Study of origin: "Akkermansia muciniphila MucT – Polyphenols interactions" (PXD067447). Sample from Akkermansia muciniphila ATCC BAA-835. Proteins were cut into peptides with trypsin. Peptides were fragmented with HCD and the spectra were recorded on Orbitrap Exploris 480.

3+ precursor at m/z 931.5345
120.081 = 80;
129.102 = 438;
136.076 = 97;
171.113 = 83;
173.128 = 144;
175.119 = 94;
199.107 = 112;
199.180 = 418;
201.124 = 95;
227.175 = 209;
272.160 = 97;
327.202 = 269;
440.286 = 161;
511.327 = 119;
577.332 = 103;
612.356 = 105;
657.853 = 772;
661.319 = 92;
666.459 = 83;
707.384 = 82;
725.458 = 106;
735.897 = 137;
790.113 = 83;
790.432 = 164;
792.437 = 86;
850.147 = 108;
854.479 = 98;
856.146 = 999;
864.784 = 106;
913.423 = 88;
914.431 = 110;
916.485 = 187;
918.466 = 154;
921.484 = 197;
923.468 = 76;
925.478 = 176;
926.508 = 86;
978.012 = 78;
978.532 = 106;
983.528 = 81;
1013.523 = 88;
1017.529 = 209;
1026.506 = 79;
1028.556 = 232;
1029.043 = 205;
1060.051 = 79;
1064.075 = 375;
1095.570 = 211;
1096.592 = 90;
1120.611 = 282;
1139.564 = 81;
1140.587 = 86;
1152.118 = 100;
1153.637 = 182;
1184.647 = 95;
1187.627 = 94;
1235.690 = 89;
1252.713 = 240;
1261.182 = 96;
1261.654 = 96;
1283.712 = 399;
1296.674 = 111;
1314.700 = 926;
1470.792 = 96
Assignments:
m/z 120.081: imm. F
m/z 171.113: int. LG
m/z 173.128: int. TV-CO
m/z 175.119: y(1)
m/z 199.107: int. PT
m/z 199.180: a(2)
m/z 201.124: int. TV
m/z 227.175: b(2)
m/z 327.202: int. PTK
m/z 440.286: int. IPTK
m/z 511.327: int. PTKIA
m/z 657.853: y(11) 2+
m/z 661.319: y(5)
m/z 666.459: b(6)
m/z 707.384: y(12) 2+
m/z 735.897: y(13) 2+
m/z 792.437: y(14) 2+
m/z 856.146: y(23) 3+
m/z 918.466: y(7)
m/z 921.484: y(16) 2+
m/z 978.012: y(17) 2+
m/z 1017.529: y(8)
m/z 1028.556: y(18) 2+
m/z 1064.075: y(19) 2+
m/z 1120.611: y(20) 2+
m/z 1184.647: y(21) 2+
m/z 1235.690: b(23)-NH3 2+
m/z 1283.712: y(23) 2+
m/z 1296.674: y(11)-H2O
m/z 1314.700: y(11)
m/z 1470.792: y(13)
Interpretation: LIPTKIATLEELGVPTVVKEFAHMR
Est. probability: 99%
Formula: C128H214N32O35S | Cleavages seen: 15 of 24 | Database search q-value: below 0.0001 | Protein match: Twitching motility protein (Amuc_0166, B2ULW6) | Species: Akkermansia muciniphila | Stretches of unproven order: P3-T4, P15-V17, K19-E20, F21-M24